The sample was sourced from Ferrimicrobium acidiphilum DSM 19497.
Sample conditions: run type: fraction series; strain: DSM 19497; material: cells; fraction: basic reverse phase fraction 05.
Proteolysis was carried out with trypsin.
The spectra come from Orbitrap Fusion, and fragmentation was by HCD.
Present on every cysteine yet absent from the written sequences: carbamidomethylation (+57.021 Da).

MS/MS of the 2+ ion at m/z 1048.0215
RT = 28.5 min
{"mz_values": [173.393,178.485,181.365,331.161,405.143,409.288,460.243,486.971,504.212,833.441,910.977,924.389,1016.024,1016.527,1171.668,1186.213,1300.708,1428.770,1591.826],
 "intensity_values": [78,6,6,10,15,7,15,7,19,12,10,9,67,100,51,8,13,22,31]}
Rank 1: M[Oxidation]QEVYQEPIKESLVTER
ID confidence: 0.90
Modified residues: oxidation on M1; Molecular formula: C90H147N23O32S; Monoisotopic mass: 2094.0303 Da; Error: -0.9 ppm; Cleavages seen: 6 of 16; Source protein: Putative oxidoreductase (FEAC_05060, A0A0D8FWX2); Position in protein: 107-123; Organism: Ferrimicrobium acidiphilum
Fragment ions:
405.14 b(3)
504.21 b(4)
833.44 y(7)
1016.02 parent-CH4SO 2+
1016.53 parent-CH4SO 2+ 13C
1171.67 y(10)
1300.71 y(11)
1428.77 y(12)
1591.83 y(13)